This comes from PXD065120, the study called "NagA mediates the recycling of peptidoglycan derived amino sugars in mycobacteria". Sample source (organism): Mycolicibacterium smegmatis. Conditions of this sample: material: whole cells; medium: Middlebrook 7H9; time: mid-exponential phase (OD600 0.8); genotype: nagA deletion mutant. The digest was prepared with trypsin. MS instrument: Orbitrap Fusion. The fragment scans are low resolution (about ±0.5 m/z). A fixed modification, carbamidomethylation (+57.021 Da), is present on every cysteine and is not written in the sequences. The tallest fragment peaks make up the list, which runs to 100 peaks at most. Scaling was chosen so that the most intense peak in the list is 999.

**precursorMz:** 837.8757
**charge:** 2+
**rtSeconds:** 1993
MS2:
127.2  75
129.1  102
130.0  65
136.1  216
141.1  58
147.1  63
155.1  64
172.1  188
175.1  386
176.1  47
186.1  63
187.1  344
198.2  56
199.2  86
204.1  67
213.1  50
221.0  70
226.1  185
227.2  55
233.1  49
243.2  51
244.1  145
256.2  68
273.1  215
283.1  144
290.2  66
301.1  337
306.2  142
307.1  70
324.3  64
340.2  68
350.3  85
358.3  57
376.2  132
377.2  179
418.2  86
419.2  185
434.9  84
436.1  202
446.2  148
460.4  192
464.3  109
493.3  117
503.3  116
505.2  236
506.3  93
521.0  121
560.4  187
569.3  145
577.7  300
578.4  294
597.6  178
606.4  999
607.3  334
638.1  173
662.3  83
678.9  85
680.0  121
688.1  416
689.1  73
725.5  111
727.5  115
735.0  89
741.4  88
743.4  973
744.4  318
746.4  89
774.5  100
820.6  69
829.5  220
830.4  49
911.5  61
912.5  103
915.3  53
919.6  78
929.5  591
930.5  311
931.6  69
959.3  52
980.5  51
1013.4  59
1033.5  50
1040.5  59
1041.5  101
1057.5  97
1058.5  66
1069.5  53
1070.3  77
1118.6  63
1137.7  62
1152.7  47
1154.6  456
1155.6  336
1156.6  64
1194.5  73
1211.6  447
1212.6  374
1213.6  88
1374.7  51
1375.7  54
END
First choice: GGGEYGPQWHTQAMR 99%
Modified residues: none
Error: -0.0 ppm
Intensity explained: 60%
Backbone bonds with an ion: 12 of 14
Protein's organism: Mycolicibacterium smegmatis
Measured neutral mass: 1673.737 Da
Order taken from the database: none
Ions assigned: [(136.1, "imm. Y"), (172.1, "b3"), (175.1, "y1"), (273.1, "a4"), (283.1, "b4-H2O"), (301.1, "b4"), (306.2, "y2"), (377.2, "y3"), (436.1, "a5"), (446.2, "b5-H2O"), (464.3, "b5"), (503.3, "b6-H2O"), (505.2, "y4"), (506.3, "y4 isotope"), (577.7, "y9++"), (606.4, "y5 or y10++"), (688.1, "y11++"), (725.5, "y6-H2O"), (743.4, "y6"), (744.4, "y6 isotope"), (746.4, "b8"), (911.5, "y7-H2O"), (912.5, "y7-NH3"), (915.3, "b9-NH3"), (929.5, "y7"), (930.5, "y7 isotope"), (1040.5, "y8-NH3"), (1041.5, "a10"), (1057.5, "y8"), (1058.5, "y8 isotope"), (1069.5, "b10"), (1154.6, "y9"), (1155.6, "y9 isotope"), (1194.5, "y10-NH3"), (1211.6, "y10"), (1212.6, "y10 isotope"), (1374.7, "y11"), (1375.7, "y11 isotope")]